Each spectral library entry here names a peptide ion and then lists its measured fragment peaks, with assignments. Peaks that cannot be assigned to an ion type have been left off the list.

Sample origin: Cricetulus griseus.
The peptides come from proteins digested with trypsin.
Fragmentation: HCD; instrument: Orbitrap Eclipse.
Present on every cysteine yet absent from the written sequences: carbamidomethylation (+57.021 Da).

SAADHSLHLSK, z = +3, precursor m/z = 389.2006
129.10 580 y1-H2O
130.09 141 y1-NH3
131.08 999 a2
141.07 99 b2-H2O
147.11 415 y1
159.08 380 b2
216.14 114 y2-H2O
234.14 322 y2
338.18 165 int HSL
347.23 97 y3
360.19 116 y10+++
402.23 109 y7-H2O++
411.23 337 y7++
451.27 71 int SLHL
468.75 135 y8++
484.28 83 y4
495.26 149 y9-H2O++
504.27 500 y9++
539.79 194 y10++
684.40 156 y6
Estimated confidence: secure

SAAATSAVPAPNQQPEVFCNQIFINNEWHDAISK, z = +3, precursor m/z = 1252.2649
301.15 284 b4
340.16 223 int PNQ
380.19 137 int PAPN
384.19 368 b5-H2O
402.19 290 b5
418.27 249 y4
468.22 301 int PNQQ
471.21 388 b6-H2O
489.23 171 b6
508.25 139 int PAPNQ
533.29 166 y5
542.26 999 b7-H2O
560.26 712 b7
636.31 504 int PAPNQQ
641.32 853 b8-H2O
659.33 497 b8
670.35 240 y6
856.43 280 y7
1099.51 210 y9
1213.55 453 y10
1231.08 157 y20++
1326.64 195 y11
1327.65 210 y11 13C
1456.17 207 y24-NH3++
1456.68 504 y12-NH3
1464.70 491 y24++
1473.70 566 y12
1540.23 328 y26-NH3++
1548.73 892 y26++
1586.79 189 y13
2136.02 157 y17
2461.15 383 y20
2462.15 736 y20 13C
Estimated confidence: secure